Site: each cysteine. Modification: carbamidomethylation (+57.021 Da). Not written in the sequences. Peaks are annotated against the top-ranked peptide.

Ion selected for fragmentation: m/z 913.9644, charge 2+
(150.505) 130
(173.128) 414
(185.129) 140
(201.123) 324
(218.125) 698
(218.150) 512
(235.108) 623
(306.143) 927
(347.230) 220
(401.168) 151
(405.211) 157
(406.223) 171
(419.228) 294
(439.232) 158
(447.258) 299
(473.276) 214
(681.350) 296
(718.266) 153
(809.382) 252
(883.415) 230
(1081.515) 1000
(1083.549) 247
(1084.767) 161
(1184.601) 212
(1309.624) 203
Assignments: 347.230 [y3] | 681.350 [y6] | 883.415 [y8] | 1081.515 [y10] | 1309.624 [y12] | 235.108 [b2] | 306.143 [b3] | 419.228 [b4] | 173.128 [VT-CO internal] | 185.129 [AL internal] | 201.123 [VT internal] | 401.168 [PTSD internal]
Peptide: YAALVVEPTSDGNYVTK
Chance of being right: 99%
Intensity explained: 59% | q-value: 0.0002 | Source protein: DNA polymerase alpha catalytic subunit (POLA1, P09884) | Position in protein: 1055-1071 | Taxon: Homo sapiens

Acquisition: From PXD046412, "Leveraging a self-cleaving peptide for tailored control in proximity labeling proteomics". The sample originates from Homo sapiens. Experimental condition: material: cells; extract: streptavidin pull-down of biotinylated proteins. The protease here was trypsin. Mass spectrometer used: Q Exactive HF. The software merged each recognised isotope cluster into one peak at charge 1.